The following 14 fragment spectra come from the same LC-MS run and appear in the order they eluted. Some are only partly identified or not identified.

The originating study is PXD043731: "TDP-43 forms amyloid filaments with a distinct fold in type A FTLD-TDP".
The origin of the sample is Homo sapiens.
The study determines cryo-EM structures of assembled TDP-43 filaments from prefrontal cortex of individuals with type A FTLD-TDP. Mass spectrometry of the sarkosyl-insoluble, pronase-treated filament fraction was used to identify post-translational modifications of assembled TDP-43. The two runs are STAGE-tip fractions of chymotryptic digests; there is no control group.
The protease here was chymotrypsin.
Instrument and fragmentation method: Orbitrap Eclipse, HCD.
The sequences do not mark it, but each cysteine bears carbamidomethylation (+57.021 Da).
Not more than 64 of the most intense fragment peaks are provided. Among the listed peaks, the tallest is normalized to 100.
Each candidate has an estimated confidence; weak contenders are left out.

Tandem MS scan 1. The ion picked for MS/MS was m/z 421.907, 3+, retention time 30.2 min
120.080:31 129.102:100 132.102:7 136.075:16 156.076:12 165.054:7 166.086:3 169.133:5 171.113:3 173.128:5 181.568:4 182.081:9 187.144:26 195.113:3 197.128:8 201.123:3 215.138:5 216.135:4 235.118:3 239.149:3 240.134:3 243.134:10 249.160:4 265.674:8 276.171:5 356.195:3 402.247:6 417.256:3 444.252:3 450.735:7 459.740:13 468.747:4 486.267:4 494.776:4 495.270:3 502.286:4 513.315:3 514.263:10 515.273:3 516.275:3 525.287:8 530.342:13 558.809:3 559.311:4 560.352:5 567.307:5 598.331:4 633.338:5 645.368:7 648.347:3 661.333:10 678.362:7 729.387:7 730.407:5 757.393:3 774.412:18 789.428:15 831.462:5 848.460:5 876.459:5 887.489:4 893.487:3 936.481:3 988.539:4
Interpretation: FKTIEDLRNK, probability 99%
Modified residues: none
Share of listed intensity explained: 44%
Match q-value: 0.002
Peak labels: y1-18 at 129.102; imm(F) at 120.080; y6 at 774.412; y4 at 530.342; int EDLR at 514.263; y4(2+) at 265.674; y5 at 645.368; b2 at 276.171; y8 at 988.539; y7 at 887.489; y8(2+) at 494.776; b8(2+) at 502.286; b9(2+) at 559.311; y8-17(2+) at 486.267; y6-17 at 757.393; y4-17 at 513.315; y3 at 417.256; y7(2+) at 444.252

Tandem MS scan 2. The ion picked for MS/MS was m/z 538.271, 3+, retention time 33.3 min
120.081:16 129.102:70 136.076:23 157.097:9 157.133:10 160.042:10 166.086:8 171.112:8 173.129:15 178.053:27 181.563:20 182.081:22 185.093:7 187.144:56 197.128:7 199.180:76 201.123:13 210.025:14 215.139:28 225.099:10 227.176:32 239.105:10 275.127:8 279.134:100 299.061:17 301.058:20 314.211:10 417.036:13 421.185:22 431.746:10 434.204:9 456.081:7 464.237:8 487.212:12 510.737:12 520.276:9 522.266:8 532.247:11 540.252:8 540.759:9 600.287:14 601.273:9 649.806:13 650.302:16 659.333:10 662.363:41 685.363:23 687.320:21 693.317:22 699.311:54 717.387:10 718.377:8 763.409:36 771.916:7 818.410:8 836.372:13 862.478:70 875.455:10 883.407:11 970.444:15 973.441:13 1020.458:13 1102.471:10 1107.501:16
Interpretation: LLSPVEHHPADHPY as its M+1 isotope, probability 99%
Modified residues: none
Share of listed intensity explained: 37%
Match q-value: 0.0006
Source protein: Disks large-associated protein 1 (DLGAP1, O14490)
Peak labels: y2 at 279.134; a2 at 199.180; y6 at 699.311; b2 at 227.176; imm(Y) at 136.076; y12(2+) at 693.317; y1 at 182.081; int HPAD at 421.185; y11(2+) 13C at 650.302; int PVEHH at 600.287; y7 at 836.372; y11(2+) at 649.806; y8 at 973.441; y8(2+) at 487.212; y9 at 1102.471; b3 at 314.211; y10(2+) at 601.273

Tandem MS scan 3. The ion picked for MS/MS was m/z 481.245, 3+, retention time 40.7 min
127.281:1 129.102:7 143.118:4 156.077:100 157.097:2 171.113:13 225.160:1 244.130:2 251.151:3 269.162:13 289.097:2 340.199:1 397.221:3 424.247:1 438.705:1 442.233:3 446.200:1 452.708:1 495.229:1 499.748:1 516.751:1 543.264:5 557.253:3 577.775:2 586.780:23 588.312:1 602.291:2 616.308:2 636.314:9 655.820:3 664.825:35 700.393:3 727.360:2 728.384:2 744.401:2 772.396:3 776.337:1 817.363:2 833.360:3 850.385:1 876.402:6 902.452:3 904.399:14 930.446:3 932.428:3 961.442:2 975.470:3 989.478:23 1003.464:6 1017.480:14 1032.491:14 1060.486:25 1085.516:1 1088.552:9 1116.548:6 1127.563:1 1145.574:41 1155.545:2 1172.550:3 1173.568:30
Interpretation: IGVSSDRGLCGAIH, probability 99%
Modified residues: only the fixed ones
Share of listed intensity explained: 66%
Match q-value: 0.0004
Source protein: ATP synthase F(1) complex subunit gamma, mitochondrial (ATP5F1C, P36542)
Peak labels: y1 at 156.077; a12 at 1145.574; y13(2+) at 664.825; b12 at 1173.568; y11(2+) at 586.780; b2 at 171.113; y2 at 269.162; y12(2+) at 636.314; int GV-28 at 129.102; y10(2+) at 543.264; a2 at 143.118; y8(2+) at 442.233; y11 at 1172.550; y4 at 397.221; y5 at 557.253; y13-18(2+) at 655.820; b8 at 772.396; y2-18 at 251.151; int GV at 157.097; y7 at 727.360; a8 at 744.401; y11-18(2+) at 577.775; int CGA at 289.097; int GVS at 244.130; y3 at 340.199; y10 at 1085.516; y9(2+) at 499.748; int SSDR at 446.200

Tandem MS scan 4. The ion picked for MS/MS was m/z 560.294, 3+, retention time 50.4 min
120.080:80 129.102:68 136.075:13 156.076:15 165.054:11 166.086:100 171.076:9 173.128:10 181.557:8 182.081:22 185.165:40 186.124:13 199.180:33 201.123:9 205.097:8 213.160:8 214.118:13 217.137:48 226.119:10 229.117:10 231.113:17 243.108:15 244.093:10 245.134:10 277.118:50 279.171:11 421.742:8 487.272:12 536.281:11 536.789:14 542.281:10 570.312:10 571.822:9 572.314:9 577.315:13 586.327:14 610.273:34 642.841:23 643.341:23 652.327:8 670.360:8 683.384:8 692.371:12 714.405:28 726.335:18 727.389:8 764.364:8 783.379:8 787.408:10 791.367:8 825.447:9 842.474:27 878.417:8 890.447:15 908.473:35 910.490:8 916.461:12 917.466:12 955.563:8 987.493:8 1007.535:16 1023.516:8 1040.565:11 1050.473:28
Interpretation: MIKNVQKNDVNVEF as its M+1 isotope, probability 99%
Modified residues: none
Share of listed intensity explained: 37%
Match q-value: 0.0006
Source protein: Protein SGT1 homolog (SUGT1, Q9Y2Z0)
Peak labels: y1 at 166.086; imm(F) at 120.080; y2-18 at 277.118; a2 at 217.137; b6 at 714.405; b11(2+) 13C at 643.341; b11(2+) at 642.841; b5 at 586.327; b10-17(2+) at 577.315; b4 at 487.272; b12(2+) at 692.371; b9(2+) at 536.281; b2 at 245.134; b7(2+) at 421.742

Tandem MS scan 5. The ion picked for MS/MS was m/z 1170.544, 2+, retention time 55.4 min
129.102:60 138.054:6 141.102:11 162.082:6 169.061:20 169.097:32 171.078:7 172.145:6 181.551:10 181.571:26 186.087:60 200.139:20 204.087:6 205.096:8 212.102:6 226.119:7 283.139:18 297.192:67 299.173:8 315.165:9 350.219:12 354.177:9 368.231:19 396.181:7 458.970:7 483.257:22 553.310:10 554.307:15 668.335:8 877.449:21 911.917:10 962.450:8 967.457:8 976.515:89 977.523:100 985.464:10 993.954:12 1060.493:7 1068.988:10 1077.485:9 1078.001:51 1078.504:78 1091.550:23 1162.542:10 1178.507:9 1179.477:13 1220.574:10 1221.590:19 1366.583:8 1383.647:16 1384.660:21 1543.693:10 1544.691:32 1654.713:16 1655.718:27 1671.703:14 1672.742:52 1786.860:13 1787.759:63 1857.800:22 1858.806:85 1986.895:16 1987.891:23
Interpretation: GQPAKADQCYEDVRVSQTTW as its M+1 isotope, probability 85% or GQPAKADQ[Deamidated]CYEDVRVSQTTW, probability 15%
Deamidation and a 13C precursor both add about 1 Da.
Modified residues: only the fixed ones
Share of listed intensity explained: 52%
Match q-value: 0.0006
Source protein: Coronin-1A (CORO1A, P31146)
Peak labels (first sequence): y8 13C at 977.523; y8 at 976.515; y15 13C at 1858.806; int PAK at 297.192; b2 at 186.087; y12 13C at 1544.691; y13-17 13C at 1655.718; y9 at 1091.550; int PAKAD at 483.257; y15 at 1857.800; y11 13C at 1384.660; y7 at 877.449; b2-17 at 169.061; int PAKA at 368.231; b3 at 283.139; y11 at 1383.647; y13-17 at 1654.713; y10 at 1220.574; y18-17(2+) at 1068.988; b6 at 553.310; y12 at 1543.693; int KAD at 315.165; y18(2+) at 1077.485; b4 at 354.177; y1 at 205.096; b7 at 668.335

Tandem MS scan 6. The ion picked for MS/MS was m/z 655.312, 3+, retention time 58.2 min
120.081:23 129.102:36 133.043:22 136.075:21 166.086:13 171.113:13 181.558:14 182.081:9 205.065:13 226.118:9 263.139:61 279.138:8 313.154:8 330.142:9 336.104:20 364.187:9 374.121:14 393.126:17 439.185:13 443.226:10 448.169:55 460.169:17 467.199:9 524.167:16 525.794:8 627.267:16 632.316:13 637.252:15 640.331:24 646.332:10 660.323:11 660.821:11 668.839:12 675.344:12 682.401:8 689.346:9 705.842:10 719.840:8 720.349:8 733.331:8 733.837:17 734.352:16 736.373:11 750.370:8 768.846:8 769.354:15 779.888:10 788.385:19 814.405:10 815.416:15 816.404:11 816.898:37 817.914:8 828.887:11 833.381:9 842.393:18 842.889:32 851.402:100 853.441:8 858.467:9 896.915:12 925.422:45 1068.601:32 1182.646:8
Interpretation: QARNLVPRDNN[Deamidated]GYSDPF, probability 75% or QARNLVPRDN[Deamidated]NGYSDPF, probability 10%
The peaks do not settle the modification site.
Source protein: Protein piccolo (PCLO, Q9Y6V0)
Peak labels (first sequence): b15(2+) at 851.402; y2 at 263.139; b15-17(2+) at 842.889; b11(2+) at 640.331; imm(F) at 120.081; imm(Y) at 136.075; b15-18(2+) at 842.393; y1 at 166.086; b12(2+) at 668.839; b12-17(2+) 13C at 660.821; b12-17(2+) at 660.323; b6 at 682.401; b13(2+) at 750.370; b9(2+) at 525.794

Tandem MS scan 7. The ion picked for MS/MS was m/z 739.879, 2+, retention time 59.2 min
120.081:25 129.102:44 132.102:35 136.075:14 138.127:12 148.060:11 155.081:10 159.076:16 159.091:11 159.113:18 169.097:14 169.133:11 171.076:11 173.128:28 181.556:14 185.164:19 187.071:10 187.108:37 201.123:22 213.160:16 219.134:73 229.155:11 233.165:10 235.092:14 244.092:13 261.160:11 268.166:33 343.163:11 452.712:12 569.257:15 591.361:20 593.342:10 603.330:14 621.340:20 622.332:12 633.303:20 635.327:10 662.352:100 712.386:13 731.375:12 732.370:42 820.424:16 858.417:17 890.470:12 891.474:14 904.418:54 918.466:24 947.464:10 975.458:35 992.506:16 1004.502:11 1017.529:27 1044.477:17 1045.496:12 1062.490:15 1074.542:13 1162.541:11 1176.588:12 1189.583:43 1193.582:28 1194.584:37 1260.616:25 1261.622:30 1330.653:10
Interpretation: VSVPTHPEAVGDASL, probability 99%
Modified residues: none
Share of listed intensity explained: 43%
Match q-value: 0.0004
Source protein: Versican core protein (VCAN, P13611)
Peak labels: y2 at 219.134; b12 at 1189.583; b2 at 187.108; y12 13C at 1194.584; y1 at 132.102; b3-18 at 268.166; b13 13C at 1261.622; y12 at 1193.582; b10 at 1017.529; b13 at 1260.616; b9 at 918.466; y2-18 at 201.123; b6 at 621.340; a2 at 159.113; y9 at 858.417; int PEAVGD at 569.257; b6-18 at 603.330; a9 13C at 891.474; b2-18 at 169.097; int GDA at 244.092; a9 at 890.470; int AVGD at 343.163; a6 at 593.342

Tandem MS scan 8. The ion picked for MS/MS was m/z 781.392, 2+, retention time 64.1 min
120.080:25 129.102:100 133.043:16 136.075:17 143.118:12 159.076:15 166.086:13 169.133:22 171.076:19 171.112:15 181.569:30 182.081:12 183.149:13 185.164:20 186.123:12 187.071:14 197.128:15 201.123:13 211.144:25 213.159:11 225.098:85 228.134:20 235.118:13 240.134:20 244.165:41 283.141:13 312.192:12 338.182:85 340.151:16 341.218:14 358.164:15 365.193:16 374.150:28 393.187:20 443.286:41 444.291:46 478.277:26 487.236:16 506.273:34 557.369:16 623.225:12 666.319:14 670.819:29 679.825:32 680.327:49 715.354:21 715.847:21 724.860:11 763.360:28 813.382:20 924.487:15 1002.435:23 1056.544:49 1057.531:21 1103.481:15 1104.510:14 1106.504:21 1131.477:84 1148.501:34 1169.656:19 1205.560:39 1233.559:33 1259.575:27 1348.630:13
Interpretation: DADAIRECAEKVAL as its M+1 isotope, probability 65%
Peak labels: b10 at 1131.477; b12(2+) 13C at 680.327; b12(2+) at 679.825; b12-18(2+) at 670.819; b11 at 1259.575; b9 at 1002.435; imm(C(cam)) at 133.043; a10 at 1103.481; a2 at 159.076; b2 at 187.071

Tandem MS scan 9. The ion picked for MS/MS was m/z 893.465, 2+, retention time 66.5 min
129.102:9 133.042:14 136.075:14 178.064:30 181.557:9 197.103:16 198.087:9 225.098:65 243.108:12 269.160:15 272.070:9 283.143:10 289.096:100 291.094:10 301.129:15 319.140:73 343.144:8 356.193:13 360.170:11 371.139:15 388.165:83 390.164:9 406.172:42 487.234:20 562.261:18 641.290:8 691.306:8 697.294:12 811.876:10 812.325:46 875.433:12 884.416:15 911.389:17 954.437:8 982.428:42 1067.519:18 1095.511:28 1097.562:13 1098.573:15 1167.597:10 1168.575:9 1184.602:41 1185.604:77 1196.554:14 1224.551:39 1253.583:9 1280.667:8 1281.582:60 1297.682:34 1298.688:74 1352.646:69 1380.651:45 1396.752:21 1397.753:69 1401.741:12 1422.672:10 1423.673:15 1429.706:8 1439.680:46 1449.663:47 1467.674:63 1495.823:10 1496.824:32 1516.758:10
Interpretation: CQVVISSNLRDGVSHL as its M+2 isotope, probability 90%
Modified residues: only the fixed ones
Share of listed intensity explained: 39%
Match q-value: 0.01
Source protein: Solute carrier family 12 member 5 (SLC12A5, Q9H2X9)
Peak labels: b2 at 289.096; b3 at 388.165; y11 13C at 1185.604; y12 13C at 1298.688; y13 13C at 1397.753; y11 at 1184.602; y12 at 1297.682; y14 13C at 1496.824; y13 at 1396.752; b4 at 487.234; y10 13C at 1098.573; y2 at 269.160; b3-17 at 371.139; a1 at 133.042; y3 at 356.193; y10 at 1097.562; a3 at 360.170; y14 at 1495.823; b2-17 at 272.070; y12-17 at 1280.667

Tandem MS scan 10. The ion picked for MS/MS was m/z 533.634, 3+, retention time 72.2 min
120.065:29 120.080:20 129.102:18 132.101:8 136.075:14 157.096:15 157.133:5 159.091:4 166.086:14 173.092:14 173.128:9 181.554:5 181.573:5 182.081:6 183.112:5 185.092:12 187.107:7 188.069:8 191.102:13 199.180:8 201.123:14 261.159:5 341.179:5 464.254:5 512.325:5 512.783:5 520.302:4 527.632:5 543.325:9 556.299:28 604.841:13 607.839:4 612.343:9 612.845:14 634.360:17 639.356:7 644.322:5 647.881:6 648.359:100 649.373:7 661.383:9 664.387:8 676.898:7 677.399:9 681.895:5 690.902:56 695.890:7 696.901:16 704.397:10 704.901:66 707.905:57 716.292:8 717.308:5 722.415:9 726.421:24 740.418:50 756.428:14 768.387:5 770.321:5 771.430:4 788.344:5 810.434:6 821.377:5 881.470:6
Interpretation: SPSLEARVRDIAIAT, probability 99%
Modified residues: none
Share of listed intensity explained: 54%
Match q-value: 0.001
Peak labels: b12(2+) at 648.359; b13(2+) at 704.901; y13(2+) at 707.905; b14(2+) at 740.418; y1 at 120.065; b10(2+) at 556.299; a2 at 157.096; y14(2+) at 756.428; int SL at 201.123; y2-18 at 173.092; b11(2+) at 612.845; y2 at 191.102; b2 at 185.092; y10(2+) at 543.325; int SL-28 at 173.128; y12(2+) at 664.387; b12-18(2+) at 639.356; b13-18(2+) at 695.890; parent-18(3+) at 527.632; int SL-18 at 183.112; y11(2+) at 607.839

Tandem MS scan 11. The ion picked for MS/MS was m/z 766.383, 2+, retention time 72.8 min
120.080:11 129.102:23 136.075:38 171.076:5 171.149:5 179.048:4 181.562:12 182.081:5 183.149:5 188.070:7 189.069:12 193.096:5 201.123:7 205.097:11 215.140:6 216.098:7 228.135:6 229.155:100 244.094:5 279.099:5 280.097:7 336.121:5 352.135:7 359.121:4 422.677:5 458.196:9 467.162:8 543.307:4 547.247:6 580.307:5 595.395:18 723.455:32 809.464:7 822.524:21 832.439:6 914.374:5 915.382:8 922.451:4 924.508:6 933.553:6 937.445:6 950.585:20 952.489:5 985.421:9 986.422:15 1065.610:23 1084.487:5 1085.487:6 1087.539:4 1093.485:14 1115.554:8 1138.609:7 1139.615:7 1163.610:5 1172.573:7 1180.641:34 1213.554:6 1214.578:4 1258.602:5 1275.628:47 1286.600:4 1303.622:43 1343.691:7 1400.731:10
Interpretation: MGYN[Deamidated]DQVQRPIPL, probability 99%
Modified residues: deamidation on N4
Share of listed intensity explained: 64%
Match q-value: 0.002
Source protein: Mitofusin-2 (MFN2, O95140)
Peak labels: y2 at 229.155; a11 at 1275.628; b11 at 1303.622; imm(Y) at 136.075; y10 at 1180.641; y6 at 723.455; y9 at 1065.610; y7 at 822.524; y8 at 950.585; y5 at 595.395; b9 at 1093.485; b2 at 189.069; y12 at 1400.731; b4 at 467.162; int DQ-28 at 216.098; b3 at 352.135; y11 at 1343.691; int QV at 228.135; y8-17 at 933.553; b9(2+) at 547.247; y10-17 at 1163.610; int DQ at 244.094; int YN[Deamidated] at 279.099; int GYN[Deamidated] at 336.121; int N[Deamidated]DQ at 359.121; b11-17 at 1286.600

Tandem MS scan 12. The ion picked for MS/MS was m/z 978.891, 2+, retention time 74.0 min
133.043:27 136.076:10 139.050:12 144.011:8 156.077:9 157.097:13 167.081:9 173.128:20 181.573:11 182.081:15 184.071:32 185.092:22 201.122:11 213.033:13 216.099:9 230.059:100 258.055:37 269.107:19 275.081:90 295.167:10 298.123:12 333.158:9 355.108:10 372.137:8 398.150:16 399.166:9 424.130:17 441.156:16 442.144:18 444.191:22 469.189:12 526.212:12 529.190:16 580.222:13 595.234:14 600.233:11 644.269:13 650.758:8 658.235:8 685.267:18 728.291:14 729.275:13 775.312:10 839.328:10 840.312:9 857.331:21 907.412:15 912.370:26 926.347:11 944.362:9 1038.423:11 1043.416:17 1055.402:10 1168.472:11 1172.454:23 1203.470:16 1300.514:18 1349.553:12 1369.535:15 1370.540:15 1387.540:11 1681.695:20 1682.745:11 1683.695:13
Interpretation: CNPSMQAEMHMEQSLY as its M+1 isotope, probability 90%
Modified residues: only the fixed ones
Share of listed intensity explained: 36%
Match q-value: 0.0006
Source protein: Sickle tail protein homolog (KIAA1217, Q5T5P2)
Peak labels: b2 at 275.081; b2-17 at 258.055; a1 at 133.043; int PSMQ at 444.191; y14 at 1681.695; b4-17 at 442.144; int EMHM at 529.190; b4-18 at 441.156; int EMH at 398.150; y1 at 182.081; y7 at 907.412; int PSMQAE at 644.269; y11-17 at 1349.553; int HMEQ at 526.212; int AEMH at 469.189; y8 at 1038.423; y2 at 295.167; imm(Y) at 136.076; b3-17 at 355.108; b3 at 372.137

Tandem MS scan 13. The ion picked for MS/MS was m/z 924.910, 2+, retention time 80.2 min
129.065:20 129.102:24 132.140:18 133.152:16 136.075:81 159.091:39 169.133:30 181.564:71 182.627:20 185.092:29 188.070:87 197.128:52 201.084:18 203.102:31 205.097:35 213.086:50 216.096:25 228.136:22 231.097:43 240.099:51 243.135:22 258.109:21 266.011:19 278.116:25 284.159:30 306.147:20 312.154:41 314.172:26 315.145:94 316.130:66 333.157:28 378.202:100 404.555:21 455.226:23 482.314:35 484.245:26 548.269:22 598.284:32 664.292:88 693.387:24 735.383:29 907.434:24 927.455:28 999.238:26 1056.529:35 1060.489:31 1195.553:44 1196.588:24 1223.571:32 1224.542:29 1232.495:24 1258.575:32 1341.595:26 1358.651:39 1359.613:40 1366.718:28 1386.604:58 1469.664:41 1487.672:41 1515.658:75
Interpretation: ETTEESLRNYYEQW as its M+1 isotope, probability 99%
Modified residues: none
Share of listed intensity explained: 32%
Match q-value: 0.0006
Source protein: Heterogeneous nuclear ribonucleoproteins A2/B1 (HNRNPA2B1, P22626)
Peak labels: y2-18 at 315.145; imm(Y) at 136.075; b12 at 1515.658; y2-17 at 316.130; b11 at 1386.604; b2-18 at 213.086; b2 at 231.097; a12 at 1487.672; imm(W) at 159.091; y1 at 205.097; y9 at 1258.575; a2 at 203.102; b9 at 1060.489; y2 at 333.157

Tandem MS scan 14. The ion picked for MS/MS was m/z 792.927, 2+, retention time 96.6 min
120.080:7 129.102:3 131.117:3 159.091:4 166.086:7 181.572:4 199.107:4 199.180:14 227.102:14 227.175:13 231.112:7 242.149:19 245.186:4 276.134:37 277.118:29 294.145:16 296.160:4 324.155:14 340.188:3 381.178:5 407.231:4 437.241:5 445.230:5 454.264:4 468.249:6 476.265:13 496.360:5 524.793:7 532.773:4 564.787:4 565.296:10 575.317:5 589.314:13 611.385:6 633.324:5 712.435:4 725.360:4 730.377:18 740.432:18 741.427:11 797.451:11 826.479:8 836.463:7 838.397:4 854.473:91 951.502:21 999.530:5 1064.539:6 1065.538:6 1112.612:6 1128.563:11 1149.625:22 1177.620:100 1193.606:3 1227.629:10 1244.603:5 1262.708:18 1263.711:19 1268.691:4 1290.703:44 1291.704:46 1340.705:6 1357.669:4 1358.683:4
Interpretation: LLIRDEGGPPELQF as its M+1 isotope, probability 99%
Modified residues: none
Share of listed intensity explained: 81%
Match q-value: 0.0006
Source protein: Arf-GAP with GTPase, ANK repeat and PH domain-containing protein 3 (AGAP3, Q96P47)
Peak labels: b11 at 1177.620; b8 at 854.473; b12 13C at 1291.704; b12 at 1290.703; y2-18 at 276.134; y2-17 at 277.118; a11 at 1149.625; a12 13C at 1263.711; int LQ at 242.149; a12 at 1262.708; b6 at 740.432; y6 at 730.377; y2 at 294.145; a2 at 199.180; int PE at 227.102; int PPE at 324.155; b2 at 227.175; b9(2+) at 476.265; b11(2+) at 589.314; b7 at 797.451; int PPELQ at 565.296; a8 at 826.479; y1 at 166.086; b10(2+) at 524.793; b8-18 at 836.463; imm(F) at 120.080; b5 at 611.385; b4 at 496.360; int GPPE at 381.178; int PPEL at 437.241; y5 at 633.324; y12 13C at 1358.683; y12 at 1357.669; a6 at 712.435; int PE-28 at 199.107; y3 at 407.231; int PEL at 340.188